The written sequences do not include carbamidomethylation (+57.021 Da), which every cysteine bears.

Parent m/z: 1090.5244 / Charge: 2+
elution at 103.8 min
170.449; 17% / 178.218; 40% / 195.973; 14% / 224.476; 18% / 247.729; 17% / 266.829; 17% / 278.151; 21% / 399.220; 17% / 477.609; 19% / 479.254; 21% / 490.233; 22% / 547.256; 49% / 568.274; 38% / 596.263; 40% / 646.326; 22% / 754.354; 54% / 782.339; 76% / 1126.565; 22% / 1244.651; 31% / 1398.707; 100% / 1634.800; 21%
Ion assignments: 278.151 (y2 +MK), 490.233 (y4 +PD), 547.256 (y5 +G), 646.326 (y6 +V), 1244.651 (y12), 1398.707 (y14 +PG), 596.263 (b5), 782.339 (b6 +W), 568.274 (a5), 754.354 (a6)
Best hit: IETDHWPGPPSFAVVGPDMK (fairly high, 90%)
Modified residues: none | Chemical formula: C100H146N24O29S | Calculated mass: 2179.0408 Da | Error: -3.0 ppm | Bonds covered: 7 of 19 | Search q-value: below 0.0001 | From protein: Actin-binding LIM protein 1 (ABLIM1, O14639) | Protein positions: 564-583 | Organism: Homo sapiens | Measured neutral mass: 2179.034 Da

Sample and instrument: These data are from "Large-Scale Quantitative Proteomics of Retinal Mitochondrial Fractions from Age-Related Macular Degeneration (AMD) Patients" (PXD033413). The biological material was derived from Homo sapiens. The sample: material: retinal pigment epithelium, organelle-enriched fraction; clinical group: early AMD (Minnesota Grading System stage 2). Proteolysis was carried out with trypsin. Instrument of acquisition: Orbitrap Fusion Lumos.